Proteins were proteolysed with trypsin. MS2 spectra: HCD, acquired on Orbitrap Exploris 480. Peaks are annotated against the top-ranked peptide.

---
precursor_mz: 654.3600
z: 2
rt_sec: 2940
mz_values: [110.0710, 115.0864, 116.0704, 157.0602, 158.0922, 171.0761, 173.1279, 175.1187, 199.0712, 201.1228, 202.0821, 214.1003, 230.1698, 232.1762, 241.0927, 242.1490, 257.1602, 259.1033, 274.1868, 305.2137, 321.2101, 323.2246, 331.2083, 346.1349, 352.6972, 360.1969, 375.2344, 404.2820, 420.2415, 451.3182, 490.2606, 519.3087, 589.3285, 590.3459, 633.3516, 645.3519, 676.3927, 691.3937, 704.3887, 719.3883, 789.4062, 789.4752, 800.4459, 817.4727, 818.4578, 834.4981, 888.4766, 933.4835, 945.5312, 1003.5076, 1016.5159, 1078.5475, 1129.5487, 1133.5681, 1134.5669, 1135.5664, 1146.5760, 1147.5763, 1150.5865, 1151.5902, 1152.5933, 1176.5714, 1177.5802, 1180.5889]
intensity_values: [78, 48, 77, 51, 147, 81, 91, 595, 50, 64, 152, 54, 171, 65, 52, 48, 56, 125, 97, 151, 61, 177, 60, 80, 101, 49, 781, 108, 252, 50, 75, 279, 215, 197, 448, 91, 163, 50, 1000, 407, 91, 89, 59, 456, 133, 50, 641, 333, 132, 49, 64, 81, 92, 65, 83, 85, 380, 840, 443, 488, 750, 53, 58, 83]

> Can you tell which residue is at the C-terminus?
It is arginine (R).

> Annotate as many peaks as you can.
- 175.1187: y1 +R
- 274.1868: y2 +V
- 375.2344: y3 +T
- 490.2606: y4 +D
- 589.3285: y5 +V
- 789.4062: y7 +AE
- 888.4766: y8 +V
- 420.2415: b1 +[+304.2071]-D
- 519.3087: b2 +V
- 590.3459: b3 +A
- 719.3883: b4 +E
- 818.4578: b5 +V
- 933.4835: b6 +D
- 158.0922: y1-NH3
- 257.1602: y2-NH3
- 800.4459: b5-H2O
- 1016.5159: b7-H2O
- 691.3937: a4
- 645.3519: precursor-H2O++
- 305.2137: whole tag

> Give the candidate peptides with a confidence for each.
#1 [+304.2071]-DVAEVDTVR (very high, 99%)

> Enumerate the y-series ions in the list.
y1, y2, y3, y4, y5, y7 and y8.

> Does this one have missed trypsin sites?
No.

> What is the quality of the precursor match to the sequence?
By calculation the m/z is 654.3599, which means an error of +0.1 ppm.

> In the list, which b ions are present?
b1, b2, b3, b4, b5 and b6.